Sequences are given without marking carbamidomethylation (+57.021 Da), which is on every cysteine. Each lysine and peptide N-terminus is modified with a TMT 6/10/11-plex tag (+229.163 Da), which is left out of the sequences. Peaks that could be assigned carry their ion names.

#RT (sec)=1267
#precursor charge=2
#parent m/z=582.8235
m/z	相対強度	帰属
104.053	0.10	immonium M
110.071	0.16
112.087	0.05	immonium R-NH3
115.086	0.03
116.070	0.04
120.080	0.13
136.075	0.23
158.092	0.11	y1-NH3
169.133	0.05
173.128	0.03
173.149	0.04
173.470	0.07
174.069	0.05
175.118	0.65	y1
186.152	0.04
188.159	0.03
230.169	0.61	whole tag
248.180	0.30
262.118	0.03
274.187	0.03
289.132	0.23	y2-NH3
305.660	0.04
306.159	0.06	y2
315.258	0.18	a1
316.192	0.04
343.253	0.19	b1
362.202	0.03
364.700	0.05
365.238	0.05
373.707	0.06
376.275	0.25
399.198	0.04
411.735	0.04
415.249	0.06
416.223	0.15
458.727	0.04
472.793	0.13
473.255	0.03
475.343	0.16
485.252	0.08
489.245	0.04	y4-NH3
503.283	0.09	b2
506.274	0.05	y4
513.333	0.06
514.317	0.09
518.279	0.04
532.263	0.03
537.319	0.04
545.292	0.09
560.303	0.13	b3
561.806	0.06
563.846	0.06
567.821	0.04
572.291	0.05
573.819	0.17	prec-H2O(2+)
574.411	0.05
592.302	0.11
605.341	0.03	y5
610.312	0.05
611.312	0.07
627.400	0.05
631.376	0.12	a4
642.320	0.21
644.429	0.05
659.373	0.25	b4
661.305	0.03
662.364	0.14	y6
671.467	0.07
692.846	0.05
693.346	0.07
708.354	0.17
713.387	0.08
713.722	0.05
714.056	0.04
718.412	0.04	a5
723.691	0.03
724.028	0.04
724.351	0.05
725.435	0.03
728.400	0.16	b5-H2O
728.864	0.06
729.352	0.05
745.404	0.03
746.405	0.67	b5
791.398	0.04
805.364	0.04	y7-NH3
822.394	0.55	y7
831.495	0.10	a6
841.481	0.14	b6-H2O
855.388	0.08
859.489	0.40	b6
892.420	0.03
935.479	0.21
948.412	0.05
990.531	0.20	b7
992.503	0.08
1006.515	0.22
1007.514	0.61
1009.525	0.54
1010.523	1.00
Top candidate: ICGVSIMR - 99%
Mods: only the fixed ones; Formula: C46[13C]4H90N13[15N]O13S2; Error: -2.9 ppm; Matched intensity: 43%; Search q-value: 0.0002; Source protein: uracil phosphoribosyltransferase (CTHT_0028000, G0S7F9); Position in protein: 102-109; Order not fixed by the main ion series: none

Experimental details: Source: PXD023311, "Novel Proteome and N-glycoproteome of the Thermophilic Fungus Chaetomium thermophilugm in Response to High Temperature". The origin of the sample is Thermochaetoides thermophila. Sample conditions: strain: CGMCC 3.17990; material: mycelium; medium: CCM medium; time: 3 days growth; temperature: 30, 50 and 55 °C mixed in one TMT set; fraction: 14. Enzyme used for proteolysis: trypsin. Note that the data were acquired on Q Exactive Plus with HCD fragmentation.